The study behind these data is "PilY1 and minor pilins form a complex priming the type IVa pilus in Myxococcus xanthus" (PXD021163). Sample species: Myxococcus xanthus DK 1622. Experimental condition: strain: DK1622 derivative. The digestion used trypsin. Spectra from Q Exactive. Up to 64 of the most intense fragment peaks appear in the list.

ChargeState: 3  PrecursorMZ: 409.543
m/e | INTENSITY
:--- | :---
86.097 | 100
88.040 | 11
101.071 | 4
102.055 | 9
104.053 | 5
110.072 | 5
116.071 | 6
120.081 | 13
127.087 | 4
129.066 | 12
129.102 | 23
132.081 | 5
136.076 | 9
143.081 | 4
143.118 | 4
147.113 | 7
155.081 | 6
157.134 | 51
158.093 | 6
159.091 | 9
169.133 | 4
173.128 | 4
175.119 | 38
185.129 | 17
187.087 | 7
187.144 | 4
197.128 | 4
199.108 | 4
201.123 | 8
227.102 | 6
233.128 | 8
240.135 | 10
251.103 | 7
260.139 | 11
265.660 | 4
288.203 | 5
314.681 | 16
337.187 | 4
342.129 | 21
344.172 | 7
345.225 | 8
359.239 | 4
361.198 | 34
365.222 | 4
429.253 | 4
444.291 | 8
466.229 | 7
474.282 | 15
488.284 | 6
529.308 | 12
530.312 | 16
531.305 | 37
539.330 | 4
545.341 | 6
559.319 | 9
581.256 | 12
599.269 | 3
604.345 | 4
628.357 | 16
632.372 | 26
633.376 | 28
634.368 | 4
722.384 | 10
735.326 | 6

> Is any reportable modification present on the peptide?
No, none to report.

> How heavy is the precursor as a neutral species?
1225.607 Da, which is the difference m/z − 1.00728 multiplied by 3.

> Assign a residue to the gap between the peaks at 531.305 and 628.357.
Subtraction gives 97.052, which matches the residue mass of proline (P) (97.053).

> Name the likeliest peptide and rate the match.
EKPEDPGIWR
Confidence: 0.99
Runners-up: none found

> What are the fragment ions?
imm(L/I) (86.097) | imm(D) (88.040) | a1 (102.055) | int PG-CO (127.087) | int PG (155.081) | y1-NH3 (158.093) | imm(W) (159.091) | y1 (175.119) | int PE-CO (199.108) | int PE (227.102) | b2-H2O (240.135) | y5 2+ (314.681) | b3-H2O (337.187) | int PED (342.129) | y2-NH3 (344.172) | y2 (361.198) | b4-H2O (466.229) | y3 (474.282) | y4 (531.305) | b5-H2O (581.256) | b5 (599.269) | y5 (628.357) | b7-H2O (735.326)

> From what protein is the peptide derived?
Uncharacterized protein (MXAN_5571, Q1D0W3), residues 258 to 267.